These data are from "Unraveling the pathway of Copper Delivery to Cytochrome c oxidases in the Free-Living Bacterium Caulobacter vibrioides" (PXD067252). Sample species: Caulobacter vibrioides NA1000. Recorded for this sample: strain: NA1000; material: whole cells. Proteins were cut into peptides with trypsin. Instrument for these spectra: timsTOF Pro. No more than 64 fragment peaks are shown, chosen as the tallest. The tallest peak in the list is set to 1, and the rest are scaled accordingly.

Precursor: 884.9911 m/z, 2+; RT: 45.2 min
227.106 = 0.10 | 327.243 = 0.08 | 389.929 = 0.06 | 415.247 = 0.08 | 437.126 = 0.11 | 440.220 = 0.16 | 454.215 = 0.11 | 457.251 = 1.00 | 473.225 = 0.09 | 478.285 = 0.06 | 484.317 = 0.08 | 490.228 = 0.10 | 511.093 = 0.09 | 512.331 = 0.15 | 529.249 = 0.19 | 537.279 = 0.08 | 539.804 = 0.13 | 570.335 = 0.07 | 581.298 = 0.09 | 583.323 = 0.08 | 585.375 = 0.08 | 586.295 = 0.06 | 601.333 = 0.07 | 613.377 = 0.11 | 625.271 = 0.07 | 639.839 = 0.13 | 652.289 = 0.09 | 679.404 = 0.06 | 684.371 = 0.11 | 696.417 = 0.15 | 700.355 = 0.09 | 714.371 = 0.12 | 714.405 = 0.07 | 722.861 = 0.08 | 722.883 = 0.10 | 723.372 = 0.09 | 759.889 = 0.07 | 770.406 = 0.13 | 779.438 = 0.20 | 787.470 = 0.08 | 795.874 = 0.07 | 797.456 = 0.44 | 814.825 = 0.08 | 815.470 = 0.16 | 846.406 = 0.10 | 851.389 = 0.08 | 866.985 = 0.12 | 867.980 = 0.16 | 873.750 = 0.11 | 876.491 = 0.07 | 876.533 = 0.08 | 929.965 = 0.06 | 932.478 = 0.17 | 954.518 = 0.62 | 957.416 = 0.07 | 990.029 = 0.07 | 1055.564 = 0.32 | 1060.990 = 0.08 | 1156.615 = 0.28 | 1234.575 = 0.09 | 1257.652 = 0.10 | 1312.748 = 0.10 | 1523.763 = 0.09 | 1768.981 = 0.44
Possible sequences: {"LVIWTTTPWTIPANR": "90%"}
Precursor mass error: +0.3 ppm
Bonds covered: 6 of 14
From protein: Isoleucine--tRNA ligase (ileS, Q9AAA5)
Neutral mass: 1767.968 Da
Order not fixed by the main ion series: L1-W4, P8-T10, P12-R15
Marked peaks: 440.220 [y4-NH3], 457.251 [y4], 490.228 [internal WTTT], 512.331 [b4], 570.335 [y5], 585.375 [a5], 613.377 [b5], 696.417 [b6-H2O], 714.405 [b6], 770.406 [y13-NH3 2+], 787.470 [a7], 797.456 [b7-H2O], 815.470 [b7], 876.491 [parent-NH3 2+], 954.518 [y8], 1055.564 [y9], 1156.615 [y10], 1257.652 [y11], 1312.748 [b11], 1768.981 [parent]